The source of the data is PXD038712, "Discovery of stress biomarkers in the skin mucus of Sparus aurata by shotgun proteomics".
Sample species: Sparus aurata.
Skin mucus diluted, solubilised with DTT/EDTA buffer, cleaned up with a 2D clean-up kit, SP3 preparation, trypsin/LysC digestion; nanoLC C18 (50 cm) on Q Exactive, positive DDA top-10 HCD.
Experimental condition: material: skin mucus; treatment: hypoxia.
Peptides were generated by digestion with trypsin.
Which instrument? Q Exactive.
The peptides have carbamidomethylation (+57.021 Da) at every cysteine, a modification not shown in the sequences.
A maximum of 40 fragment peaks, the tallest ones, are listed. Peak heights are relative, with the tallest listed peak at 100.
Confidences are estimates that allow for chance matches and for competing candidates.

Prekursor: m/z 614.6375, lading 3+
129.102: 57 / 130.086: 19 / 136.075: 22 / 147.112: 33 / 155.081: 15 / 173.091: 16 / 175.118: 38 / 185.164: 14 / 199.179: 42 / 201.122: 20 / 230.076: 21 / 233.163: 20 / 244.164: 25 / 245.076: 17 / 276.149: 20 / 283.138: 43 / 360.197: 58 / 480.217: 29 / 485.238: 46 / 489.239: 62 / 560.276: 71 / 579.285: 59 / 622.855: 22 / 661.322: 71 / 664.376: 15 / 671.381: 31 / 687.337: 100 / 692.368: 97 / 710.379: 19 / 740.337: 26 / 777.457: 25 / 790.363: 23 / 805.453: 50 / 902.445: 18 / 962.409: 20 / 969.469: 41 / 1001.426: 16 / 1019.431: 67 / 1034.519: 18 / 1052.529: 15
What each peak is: 692.368 -> b6-H2O, 560.276 -> y5, 661.322 -> y6, 1019.431 -> y10, 489.239 -> y4, 579.285 -> b5-H2O, 360.197 -> y3, 805.453 -> b7-H2O, 175.118 -> y1, 480.217 -> b4-H2O, 790.363 -> y7, 230.076 -> GGD internal, 962.409 -> y9, 710.379 -> b6, 1034.519 -> b10-H2O, 245.076 -> DE internal, 173.091 -> TA internal, 1001.426 -> y10-H2O, 155.081 -> TA-H2O internal, 1052.529 -> b10
Top candidate: EPDRVLIGGDETAEGQR (prob. 0.99)
Mods: none
Elemental formula: C75H124N24O30
Intensity explained: 55%
Bond coverage: 9 of 16
Source protein: UDP-glucose 6-dehydrogenase (UGDH, A0A671TG35)
Location: 174-190
Protein's organism: Sparus aurata
Observed mass: 1840.891 Da